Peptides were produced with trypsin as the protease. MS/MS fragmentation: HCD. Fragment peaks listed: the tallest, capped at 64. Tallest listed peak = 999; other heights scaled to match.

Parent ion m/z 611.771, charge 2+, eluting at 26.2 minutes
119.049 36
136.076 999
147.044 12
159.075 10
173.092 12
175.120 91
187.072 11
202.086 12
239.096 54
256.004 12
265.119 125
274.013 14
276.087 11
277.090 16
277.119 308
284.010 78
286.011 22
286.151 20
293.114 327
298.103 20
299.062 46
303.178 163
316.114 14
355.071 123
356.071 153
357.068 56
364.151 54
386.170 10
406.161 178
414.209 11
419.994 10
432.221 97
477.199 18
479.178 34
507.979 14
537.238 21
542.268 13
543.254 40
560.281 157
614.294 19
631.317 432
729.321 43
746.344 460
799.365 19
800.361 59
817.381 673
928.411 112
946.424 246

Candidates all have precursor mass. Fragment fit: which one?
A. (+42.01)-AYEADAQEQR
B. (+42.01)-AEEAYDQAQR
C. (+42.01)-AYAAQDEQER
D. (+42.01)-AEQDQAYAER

Select A ((+42.01)-AYEADAQEQR). b and y ion matches: 11 for A, 2 for B, 4 for C and 1 for D.

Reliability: 99%
Fragment assignments: 175.120 y1+ | 303.178 y2+ | 432.221 y3+ | 560.281 y4+ | 631.317 y5+ | 746.344 y6+ | 817.381 y7+ | 946.424 y8+ | 277.119 b2+ | 406.161 b3+ | 477.199 b4+ | 286.151 y2-NH3+ | 414.209 y3-H2O+ | 542.268 y4-H2O+ | 543.254 y4-NH3+ | 614.294 y5-NH3+ | 729.321 y6-NH3+ | 799.365 y7-H2O+ | 800.361 y7-NH3+ | 928.411 y8-H2O+ | 159.075 int(AD-CO) | 187.072 int(AD) | 265.119 int(YE-CO) | 293.114 int(YE) | 298.103 int(EAD-H2O) | 316.114 int(EAD) | 364.151 int(YEA) | 386.170 int(QEQ) | 479.178 int(YEAD) | 136.076 imm. Y